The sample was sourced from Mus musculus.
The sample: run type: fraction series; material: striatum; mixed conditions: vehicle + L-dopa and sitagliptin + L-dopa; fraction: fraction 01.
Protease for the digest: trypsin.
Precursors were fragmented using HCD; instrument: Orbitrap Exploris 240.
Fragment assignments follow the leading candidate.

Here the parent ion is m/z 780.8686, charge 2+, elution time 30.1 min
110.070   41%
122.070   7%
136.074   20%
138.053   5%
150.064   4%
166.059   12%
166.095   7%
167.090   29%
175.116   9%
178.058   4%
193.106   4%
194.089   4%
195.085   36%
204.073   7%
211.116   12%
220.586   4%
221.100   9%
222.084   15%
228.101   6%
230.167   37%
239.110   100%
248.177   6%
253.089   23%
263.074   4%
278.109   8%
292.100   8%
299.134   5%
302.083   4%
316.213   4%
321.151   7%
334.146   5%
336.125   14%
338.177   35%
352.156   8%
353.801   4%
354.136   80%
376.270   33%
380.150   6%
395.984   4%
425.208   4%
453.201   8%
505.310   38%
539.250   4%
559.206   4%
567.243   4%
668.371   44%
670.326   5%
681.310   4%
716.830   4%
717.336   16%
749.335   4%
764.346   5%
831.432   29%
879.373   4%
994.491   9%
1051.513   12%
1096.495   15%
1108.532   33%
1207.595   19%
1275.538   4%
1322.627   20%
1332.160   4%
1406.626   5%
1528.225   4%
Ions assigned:
* 239.110 = b2
* 354.136 = b3
* 668.371 = y3
* 110.070 = immonium H
* 505.310 = y2
* 230.167 = intact tag
* 376.270 = y1
* 1108.532 = y7
* 831.432 = y4
* 253.089 = internal-HD
* 136.074 = immonium Y
* 1322.627 = y9
* 1207.595 = y8
* 336.125 = b3-18
* 1051.513 = y6
* 211.116 = a2
* 994.491 = y5
* 221.100 = b2-18
* 278.109 = internal-GGY
* 453.201 = b4
* 352.156 = internal-HDV
* 567.243 = b6
* 539.250 = a6
* 425.208 = a4
Candidates, best first:
* THDVGGYYYEK[TMT6plex]: secure, 99%
PTMs: a TMT 6/10/11-plex tag on K11
Intensity explained: 65%
Cleavages seen: 9 of 10
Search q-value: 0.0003
From protein: Microtubule-associated protein 1B (Map1b, P14873)
Residues: 1894-1904
Species: Mus musculus
Neutral mass: 1559.723 Da